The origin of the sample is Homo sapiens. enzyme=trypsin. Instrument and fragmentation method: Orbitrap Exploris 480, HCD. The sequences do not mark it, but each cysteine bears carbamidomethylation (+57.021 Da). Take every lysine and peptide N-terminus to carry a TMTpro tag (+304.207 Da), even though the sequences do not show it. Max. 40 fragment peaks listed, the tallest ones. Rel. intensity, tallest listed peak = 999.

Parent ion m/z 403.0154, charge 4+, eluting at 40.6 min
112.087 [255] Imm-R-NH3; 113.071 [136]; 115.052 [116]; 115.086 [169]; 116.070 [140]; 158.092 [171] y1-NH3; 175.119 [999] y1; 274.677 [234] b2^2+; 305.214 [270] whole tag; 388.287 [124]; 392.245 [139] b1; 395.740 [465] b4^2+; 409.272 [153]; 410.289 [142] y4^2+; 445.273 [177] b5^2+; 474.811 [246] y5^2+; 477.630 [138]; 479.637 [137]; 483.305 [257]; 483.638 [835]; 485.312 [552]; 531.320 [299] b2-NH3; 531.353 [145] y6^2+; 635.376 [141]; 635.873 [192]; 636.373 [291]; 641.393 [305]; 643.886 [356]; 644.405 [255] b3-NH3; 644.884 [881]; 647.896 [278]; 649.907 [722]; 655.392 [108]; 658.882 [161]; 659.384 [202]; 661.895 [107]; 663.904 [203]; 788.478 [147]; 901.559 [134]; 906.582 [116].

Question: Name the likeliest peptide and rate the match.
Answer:
1) SRIEVLKR | secure

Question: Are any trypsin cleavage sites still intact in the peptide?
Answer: missed=2; after R2 and K7.

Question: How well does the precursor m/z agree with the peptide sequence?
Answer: Theoretical m/z 403.0156; mass error -0.4 ppm.

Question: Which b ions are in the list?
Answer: b1, b2, b4 and b5.

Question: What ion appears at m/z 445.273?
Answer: m/z 445.273 is assigned as b5^2+, that is, the first 5 residues (SRIEV), charge 2+.